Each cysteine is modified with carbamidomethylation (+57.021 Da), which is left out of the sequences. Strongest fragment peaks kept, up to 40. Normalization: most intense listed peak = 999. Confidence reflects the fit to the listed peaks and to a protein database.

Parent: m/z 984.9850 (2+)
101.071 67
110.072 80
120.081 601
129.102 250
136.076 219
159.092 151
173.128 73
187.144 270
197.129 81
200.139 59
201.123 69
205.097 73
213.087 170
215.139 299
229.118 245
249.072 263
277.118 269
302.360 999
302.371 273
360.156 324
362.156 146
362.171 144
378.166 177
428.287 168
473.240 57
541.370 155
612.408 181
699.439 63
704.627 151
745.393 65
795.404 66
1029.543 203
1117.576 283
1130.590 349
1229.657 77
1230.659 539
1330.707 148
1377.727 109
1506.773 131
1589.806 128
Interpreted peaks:
  120.081 imm. F
  249.072 y2
  360.156 int FET-18
  362.156 y3
  378.166 int FET
  428.287 b4
  541.370 b5
  612.408 b6
  699.439 b7
  795.404 b15-18^2+
  1117.576 b11
  1230.659 b12
  1377.727 b13
  1506.773 b14
  1589.806 b15-18
Peptide: KLSVLASSSEDLFETIDD
Certainty: 99%
Modified residues: none
Share of listed intensity explained: 41%
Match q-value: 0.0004
Protein match: Protein RecA (recA, Q05358)
Residues: 331-348
Taxon: Legionella pneumophila
Order taken from the database: K1-V4, S8-D11

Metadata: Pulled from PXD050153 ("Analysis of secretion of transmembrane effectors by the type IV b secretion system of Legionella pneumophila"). Derived from Legionella pneumophila. The protease here was trypsin. Instrument: Q Exactive (fragmentation by HCD).